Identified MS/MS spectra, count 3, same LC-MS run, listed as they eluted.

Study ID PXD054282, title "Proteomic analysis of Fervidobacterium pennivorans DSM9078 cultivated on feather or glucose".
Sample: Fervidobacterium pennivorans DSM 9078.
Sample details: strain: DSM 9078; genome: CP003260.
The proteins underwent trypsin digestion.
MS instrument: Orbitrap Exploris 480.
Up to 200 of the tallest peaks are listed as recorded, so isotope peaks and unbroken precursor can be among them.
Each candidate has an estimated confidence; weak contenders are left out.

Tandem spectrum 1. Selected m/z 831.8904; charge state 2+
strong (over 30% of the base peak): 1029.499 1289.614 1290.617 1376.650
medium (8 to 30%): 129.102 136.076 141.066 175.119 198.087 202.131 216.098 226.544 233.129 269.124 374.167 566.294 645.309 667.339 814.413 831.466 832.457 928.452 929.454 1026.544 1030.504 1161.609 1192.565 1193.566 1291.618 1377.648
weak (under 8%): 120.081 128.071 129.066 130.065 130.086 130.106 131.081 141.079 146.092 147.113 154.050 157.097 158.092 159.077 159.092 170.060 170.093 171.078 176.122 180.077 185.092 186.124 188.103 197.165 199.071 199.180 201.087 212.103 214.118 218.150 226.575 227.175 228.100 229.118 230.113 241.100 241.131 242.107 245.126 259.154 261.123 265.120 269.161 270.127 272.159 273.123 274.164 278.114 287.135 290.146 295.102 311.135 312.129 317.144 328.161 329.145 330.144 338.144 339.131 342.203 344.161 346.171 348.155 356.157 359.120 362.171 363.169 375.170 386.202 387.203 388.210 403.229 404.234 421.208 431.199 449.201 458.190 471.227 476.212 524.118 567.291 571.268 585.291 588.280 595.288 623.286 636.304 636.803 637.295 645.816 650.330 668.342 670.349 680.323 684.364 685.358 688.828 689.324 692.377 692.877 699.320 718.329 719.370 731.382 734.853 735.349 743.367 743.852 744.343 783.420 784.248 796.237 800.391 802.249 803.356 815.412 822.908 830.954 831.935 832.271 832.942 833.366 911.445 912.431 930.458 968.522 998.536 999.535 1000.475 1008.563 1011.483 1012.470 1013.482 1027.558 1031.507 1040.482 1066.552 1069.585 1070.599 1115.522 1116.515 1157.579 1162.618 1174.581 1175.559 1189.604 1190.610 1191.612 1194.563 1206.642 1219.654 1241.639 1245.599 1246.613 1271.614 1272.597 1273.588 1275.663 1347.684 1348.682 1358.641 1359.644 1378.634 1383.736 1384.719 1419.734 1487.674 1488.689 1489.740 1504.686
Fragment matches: imm. F at 120.081, a(2) at 131.081, imm. Y at 136.076, b(2)-H2O at 141.066, internal-SP-CO at 157.097, y(1)-NH3 at 158.092, b(2) at 159.077, y(1) at 175.119, y(1) iso1 at 176.122, internal-SP at 185.092, internal-QS-CO at 188.103, internal-QS-H2O at 198.087, internal-TQ-H2O at 212.103, internal-QS at 216.098, internal-LD at 229.118, internal-TQ at 230.113, internal-PY-CO at 233.129, internal-PY at 261.123, internal-YT at 265.120, b(3)-H2O at 269.124, b(3)-H2O iso1 at 270.127, y(2)-NH3 at 273.123, b(3) at 287.135, y(2) at 290.146, internal-TQS at 317.144, internal-SPY-H2O at 330.144, internal-PYT-H2O at 344.161, a(4) at 346.171, internal-SPY at 348.155, b(4)-H2O at 356.157, internal-PYT at 362.171, internal-TNF at 363.169, b(4) at 374.167, b(4) iso1 at 375.170, y(3)-NH3 at 386.202, y(3) at 403.229, y(3) iso1 at 404.234, internal-SPYT at 449.201, internal-QSPY at 476.212, y(4) at 566.294, internal-PYTNF at 623.286, y(10)-H2O(2+) at 636.304, y(10)-H2O(2+) iso1 at 636.803, y(10)(2+) at 645.309, y(10)(2+) iso1 at 645.816, y(5) at 667.339, y(5) iso1 at 668.342, y(11)(2+) at 688.828, y(11)(2+) iso1 at 689.324, y(12)-H2O(2+) at 743.852, y(12)-NH3(2+) at 744.343, y(6) at 814.413, y(6) iso1 at 815.412, y(7) at 928.452, y(7) iso1 at 929.454, y(7) iso2 at 930.458, y(8)-H2O at 1011.483, y(8)-NH3 at 1012.470, y(8)-NH3 iso1 at 1013.482, y(8) at 1029.499, y(8) iso1 at 1030.504, y(8) iso2 at 1031.507, y(9) at 1192.565, y(9) iso1 at 1193.566, y(9) iso2 at 1194.563, y(10)-H2O at 1271.614, y(10)-NH3 at 1272.597, y(10) at 1289.614, y(10) iso1 at 1290.617, y(10) iso2 at 1291.618, y(11)-H2O at 1358.641, y(11)-H2O iso1 at 1359.644, y(11) at 1376.650, y(11) iso1 at 1377.648, y(12)-NH3 at 1487.674, y(12)-NH3 iso1 at 1488.689
Assignment: GTQSPYTNFTYLDR (0.99)

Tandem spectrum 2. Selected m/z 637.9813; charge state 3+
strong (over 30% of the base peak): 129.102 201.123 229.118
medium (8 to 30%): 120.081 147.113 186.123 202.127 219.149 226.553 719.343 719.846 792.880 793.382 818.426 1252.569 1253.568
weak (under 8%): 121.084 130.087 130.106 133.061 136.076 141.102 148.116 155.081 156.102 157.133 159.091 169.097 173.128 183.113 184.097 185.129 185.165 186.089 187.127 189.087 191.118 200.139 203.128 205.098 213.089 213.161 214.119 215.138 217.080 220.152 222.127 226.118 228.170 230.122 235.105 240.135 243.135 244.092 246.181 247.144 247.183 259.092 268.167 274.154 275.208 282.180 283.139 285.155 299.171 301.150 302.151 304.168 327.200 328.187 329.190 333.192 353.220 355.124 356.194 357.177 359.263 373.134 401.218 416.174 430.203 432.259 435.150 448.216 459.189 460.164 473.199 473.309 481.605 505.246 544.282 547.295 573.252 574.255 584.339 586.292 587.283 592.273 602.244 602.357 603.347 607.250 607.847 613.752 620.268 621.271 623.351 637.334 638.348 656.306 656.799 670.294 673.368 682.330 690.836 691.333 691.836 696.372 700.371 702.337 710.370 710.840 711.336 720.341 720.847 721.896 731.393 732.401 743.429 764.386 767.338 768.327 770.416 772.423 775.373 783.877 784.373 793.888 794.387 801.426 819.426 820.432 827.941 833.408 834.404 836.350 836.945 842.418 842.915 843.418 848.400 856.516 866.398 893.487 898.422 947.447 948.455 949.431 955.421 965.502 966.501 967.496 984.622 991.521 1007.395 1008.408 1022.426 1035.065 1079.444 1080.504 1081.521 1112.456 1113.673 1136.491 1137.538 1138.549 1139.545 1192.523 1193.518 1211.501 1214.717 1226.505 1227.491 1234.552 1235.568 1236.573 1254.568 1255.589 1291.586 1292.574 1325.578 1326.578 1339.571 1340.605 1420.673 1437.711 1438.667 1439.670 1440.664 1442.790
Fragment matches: imm. F at 120.081, imm. F iso1 at 121.084, y(1)-H2O at 129.102, y(1)-NH3 at 130.087, y(1)-H2O iso1 at 130.106, y(1) at 147.113, y(1) iso1 at 148.116, internal-IV-CO at 185.165, internal-GK at 186.123, internal-GK iso1 at 187.127, internal-SE-CO at 189.087, a(2) at 201.123, a(2) iso1 at 202.127, a(2) iso2 at 203.128, internal-FG at 205.098, internal-IV at 213.161, internal-SE at 217.080, internal-VF-CO at 219.149, internal-VF-CO iso1 at 220.152, y(2)-H2O at 228.170, b(2) at 229.118, b(2) iso1 at 230.122, internal-EN at 244.092, y(2) at 246.181, internal-VF at 247.144, y(2) iso1 at 247.183, internal-EE at 259.092, internal-GKD at 301.150, internal-VFG at 304.168, internal-NLV at 327.200, b(3) at 328.187, b(3) iso1 at 329.190, internal-FGK at 333.192, internal-EEN-H2O at 355.124, internal-ENL at 357.177, y(3) at 359.263, internal-EEN at 373.134, internal-VFGK at 432.259, internal-DGDF at 435.150, internal-FGKD at 448.216, internal-SEEN at 460.164, y(4) at 473.309, y(5)-H2O at 584.339, y(5) at 602.357, y(12)(2+) at 690.836, y(12)(2+) iso1 at 691.333, y(12)(2+) iso2 at 691.836, y(13)-NH3(2+) at 710.840, y(13)-NH3(2+) iso1 at 711.336, y(13)(2+) at 719.343, y(13)(2+) iso1 at 719.846, y(6) at 731.393, y(6) iso1 at 732.401, y(14)-H2O(2+) at 783.877, y(14)-NH3(2+) at 784.373, y(14)(2+) at 792.880, y(14)(2+) iso1 at 793.382, y(14)(2+) iso2 at 793.888, y(14)(2+) iso3 at 794.387, y(7) at 818.426, y(7) iso1 at 819.426, y(7) iso2 at 820.432, y(15)-H2O(2+) at 833.408, y(15)(2+) at 842.418, y(15)(2+) iso1 at 842.915, y(15)(2+) iso2 at 843.418, b(9) at 947.447, b(9) iso1 at 948.455, y(8) at 965.502, y(8) iso1 at 966.501, y(8) iso2 at 967.496, y(10) at 1137.538, y(10) iso1 at 1138.549, y(10) iso2 at 1139.545, y(11)-H2O at 1234.552, y(11) at 1252.569, y(11) iso1 at 1253.568, y(11) iso2 at 1254.568
Assignment: DIVFGKDGDFSEENLVK (0.99)

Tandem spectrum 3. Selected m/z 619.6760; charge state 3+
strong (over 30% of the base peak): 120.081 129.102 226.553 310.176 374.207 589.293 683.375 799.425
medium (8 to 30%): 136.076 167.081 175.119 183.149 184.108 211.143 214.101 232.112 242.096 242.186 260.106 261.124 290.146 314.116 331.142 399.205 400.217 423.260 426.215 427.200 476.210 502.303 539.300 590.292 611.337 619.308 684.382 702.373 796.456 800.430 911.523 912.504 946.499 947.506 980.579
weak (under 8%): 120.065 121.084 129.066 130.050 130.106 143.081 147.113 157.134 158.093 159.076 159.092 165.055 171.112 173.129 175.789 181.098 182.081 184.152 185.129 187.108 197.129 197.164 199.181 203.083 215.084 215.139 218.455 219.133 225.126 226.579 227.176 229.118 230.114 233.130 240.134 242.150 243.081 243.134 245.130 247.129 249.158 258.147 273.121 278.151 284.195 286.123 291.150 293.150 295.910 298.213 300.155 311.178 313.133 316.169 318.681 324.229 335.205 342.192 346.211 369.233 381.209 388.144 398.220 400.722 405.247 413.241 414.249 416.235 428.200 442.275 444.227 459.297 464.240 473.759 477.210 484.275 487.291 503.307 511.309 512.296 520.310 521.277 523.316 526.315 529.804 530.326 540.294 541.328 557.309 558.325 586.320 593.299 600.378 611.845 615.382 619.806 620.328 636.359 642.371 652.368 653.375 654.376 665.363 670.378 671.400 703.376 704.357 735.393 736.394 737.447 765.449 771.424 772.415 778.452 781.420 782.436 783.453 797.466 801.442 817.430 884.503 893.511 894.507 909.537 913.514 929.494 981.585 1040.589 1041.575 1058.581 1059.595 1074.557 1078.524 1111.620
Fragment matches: imm. F at 120.081, imm. F iso1 at 121.084, y(1)-NH3 at 158.093, y(1) at 175.119, b(2)-H2O at 240.134, b(2) at 258.147, y(2)-NH3 at 273.121, internal-LGI at 284.195, y(2) at 290.146, y(2) iso1 at 291.150, internal-IIA at 298.213, internal-GIE at 300.155, internal-PII at 324.229, y(3)-NH3 at 388.144, y(7)(2+) at 400.217, y(7)(2+) iso1 at 400.722, internal-LGIE at 413.241, y(8)(2+) at 473.759, y(4) at 476.210, y(4) iso1 at 477.210, internal-IEIQ at 484.275, b(9)-NH3(2+) at 521.277, b(5)-H2O at 523.316, b(9)(2+) at 529.804, b(5) at 541.328, y(5) at 589.293, y(5) iso1 at 590.292, b(6)-H2O at 652.368, b(6)-H2O iso1 at 653.375, b(6)-H2O iso2 at 654.376, b(6) at 670.378, y(6) at 702.373, y(6) iso1 at 703.376, y(13)-NH3(2+) at 735.393, b(7)-H2O at 765.449, y(7)-H2O at 781.420, b(7) at 783.453, y(7) at 799.425, y(7) iso1 at 800.430, b(8)-H2O at 893.511, b(8)-H2O iso1 at 894.507, b(8) at 911.523, y(8) at 946.499, y(8) iso1 at 947.506, b(9)-H2O at 1040.589, b(9)-NH3 at 1041.575, b(9) at 1058.581, y(9) at 1074.557
Assignment: EKLGIEIQFPIIADDR (0.99)
Probable second peptide in the scan: QMALLPYLKY, 2+, precursor 620.34. Ions: y(1) at 182.081, b(2) at 260.106, y(2) at 310.176, b(3) at 331.142, y(3) at 423.260, b(4) at 444.227, b(5) at 557.309, y(4) at 586.320, y(5) at 683.375, y(6) at 796.456, b(7) at 817.430, y(8) at 980.579, y(9) at 1111.620